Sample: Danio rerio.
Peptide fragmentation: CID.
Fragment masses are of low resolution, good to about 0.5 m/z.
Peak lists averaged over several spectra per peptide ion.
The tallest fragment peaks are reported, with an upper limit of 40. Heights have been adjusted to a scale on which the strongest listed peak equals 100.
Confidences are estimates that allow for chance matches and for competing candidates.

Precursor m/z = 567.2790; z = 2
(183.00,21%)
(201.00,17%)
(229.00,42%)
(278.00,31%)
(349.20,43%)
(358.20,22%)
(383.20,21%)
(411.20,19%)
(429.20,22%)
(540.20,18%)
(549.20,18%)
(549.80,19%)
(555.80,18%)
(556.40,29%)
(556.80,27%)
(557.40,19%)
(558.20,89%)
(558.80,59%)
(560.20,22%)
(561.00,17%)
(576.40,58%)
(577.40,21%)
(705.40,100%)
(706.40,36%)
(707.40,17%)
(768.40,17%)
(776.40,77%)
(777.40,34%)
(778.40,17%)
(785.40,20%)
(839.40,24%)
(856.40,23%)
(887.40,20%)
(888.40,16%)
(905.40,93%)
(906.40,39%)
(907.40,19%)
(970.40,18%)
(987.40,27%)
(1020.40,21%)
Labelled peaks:
278.00 y2 +MK
349.20 y3 +A
576.40 y5 +QV
705.40 y6 +E
776.40 y7 +A
905.40 y8 +E
1020.40 y9 +D
229.00 b2 +LD
358.20 b3 +E
429.20 b4 +A
785.40 b7 +EQV
856.40 b8 +A
987.40 b9 +M
887.40 y8-18
411.20 b4-18
540.20 b5-18
768.40 b7-17
839.40 b8-17
970.40 b9-17
201.00 a2
577.40 y5 iso1
706.40 y6 iso1
777.40 y7 iso1
906.40 y8 iso1
What it could be:
- LDEAEQVAMK - firm, 99%
Modified residues: none
Monoisotopic mass: 1132.5434 Da
Intensity explained: 66%